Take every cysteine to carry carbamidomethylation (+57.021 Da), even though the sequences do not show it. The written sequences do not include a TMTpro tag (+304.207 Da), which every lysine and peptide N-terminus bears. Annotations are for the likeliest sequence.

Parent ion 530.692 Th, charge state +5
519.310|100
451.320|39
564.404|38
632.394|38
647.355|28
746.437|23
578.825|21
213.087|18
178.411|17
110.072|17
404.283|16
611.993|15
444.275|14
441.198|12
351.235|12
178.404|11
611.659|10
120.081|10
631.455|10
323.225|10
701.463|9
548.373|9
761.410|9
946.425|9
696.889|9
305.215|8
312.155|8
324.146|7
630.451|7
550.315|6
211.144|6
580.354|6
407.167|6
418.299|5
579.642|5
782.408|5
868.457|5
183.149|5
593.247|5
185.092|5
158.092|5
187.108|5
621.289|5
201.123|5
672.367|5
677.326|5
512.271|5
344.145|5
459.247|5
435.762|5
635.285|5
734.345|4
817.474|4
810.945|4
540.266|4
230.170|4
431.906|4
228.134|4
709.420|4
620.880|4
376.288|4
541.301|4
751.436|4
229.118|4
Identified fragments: 519.310 b2, 451.320 y1, 564.404 y2, 632.394 b3, 647.355 y8 2+, 746.437 b4, 578.825 y7 2+, 213.087 internal-PD, 110.072 Imm-H, 404.283 b1, 611.993 y13 3+ iso1, 444.275 y4 2+, 441.198 internal-PDVE, 351.235 y3 2+, 611.659 y13 3+, 701.463 y3, 761.410 y10 2+, 696.889 y9 2+, 305.215 cleaved tag, 312.155 internal-PDV, 324.146 internal-WH, 550.315 y6 2+, 407.167 internal-HGPD, 868.457 y12 2+, 185.092 internal-PD-CO, 201.123 internal-DI-CO, 677.326 internal-PDVEVH, 344.145 internal-DVE, 435.762 y4-NH3 2+, 817.474 b5, 810.945 y11 2+, 540.266 internal-PDVEV, 431.906 y8 3+, 228.134 internal-IN, 376.288 a1, 229.118 internal-DI
Putative peptide: VDINAPDVEVHGPDWHLK
Reliability: 99%
Modifications: only the fixed ones
Calculated mass: 2648.4208 Da
Cleavages seen: 16 of 17
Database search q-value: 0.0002
Source protein: Neuroblast differentiation-associated protein AHNAK (AHNAK, Q09666)
Protein positions: 1492-1509
Organism: Homo sapiens
Precursor neutral mass: 2648.424 Da
Residues the ladder does not order: P13-D14

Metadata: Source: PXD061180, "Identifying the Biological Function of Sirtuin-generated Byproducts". Species of origin: Homo sapiens. Conditions of this sample: strain: HCT116; material: cell lysate; extract: soluble fraction after 48-58 °C heat gradient; multiplexed treatments: water control, O-acetyl-ADP-ribose, ADP-ribose, nicotinamide, NAD, AMP (1 mM each). Protease: trypsin. The measurements used Orbitrap Fusion Lumos as the mass spectrometer and HCD for fragmentation.